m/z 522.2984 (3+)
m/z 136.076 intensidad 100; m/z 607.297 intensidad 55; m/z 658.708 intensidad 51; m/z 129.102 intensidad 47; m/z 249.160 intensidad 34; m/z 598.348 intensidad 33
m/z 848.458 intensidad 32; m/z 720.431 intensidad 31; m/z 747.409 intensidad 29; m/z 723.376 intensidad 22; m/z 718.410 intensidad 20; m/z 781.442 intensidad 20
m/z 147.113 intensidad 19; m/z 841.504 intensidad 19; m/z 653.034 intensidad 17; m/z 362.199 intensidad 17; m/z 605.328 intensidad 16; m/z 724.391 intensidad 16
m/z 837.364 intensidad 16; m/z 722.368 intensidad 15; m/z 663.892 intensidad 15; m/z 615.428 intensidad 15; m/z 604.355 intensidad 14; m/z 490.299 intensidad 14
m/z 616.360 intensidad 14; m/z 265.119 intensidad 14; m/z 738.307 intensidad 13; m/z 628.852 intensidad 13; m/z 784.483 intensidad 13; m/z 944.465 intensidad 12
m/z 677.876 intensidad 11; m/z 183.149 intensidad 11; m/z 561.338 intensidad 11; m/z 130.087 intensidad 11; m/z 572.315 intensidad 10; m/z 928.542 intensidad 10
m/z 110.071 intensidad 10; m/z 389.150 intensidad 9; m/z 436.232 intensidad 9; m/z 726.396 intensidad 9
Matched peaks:
* 147.113 = y1
* 615.428 = y5
* 604.355 = y10++
* 726.396 = y12++
* 738.307 = b6
* 837.364 = b7
* 129.102 = y1-H2O
* 130.087 = y1-NH3
* 110.071 = H immonium
Top candidate: IEDHENVLNLKIK [90%]
Mass error: +7.2 ppm; Protein match: DNA-directed RNA polymerase subunit Rpo1C (rpo1C, Q6LXI7); Position in protein: 186-198; Species: Methanococcus maripaludis; Precursor neutral mass: 1563.873 Da
Probable second peptide in the scan: LYENKIERLPILDKNTK, charge 4, m/z 522.55; its peaks: y4 490.299, y5 605.328, y6 718.410, y8 928.542

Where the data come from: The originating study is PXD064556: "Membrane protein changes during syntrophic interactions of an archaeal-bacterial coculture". The study's record names Nitratidesulfovibrio vulgaris str. Hildenborough and Methanococcus maripaludis S2. Sample conditions: treatment: monoculture; material: whole cells; medium: CCMA medium, anaerobic, 37 °C; time: stationary phase. Protease used: trypsin. Precursors were fragmented using HCD; instrument: Orbitrap Exploris 480.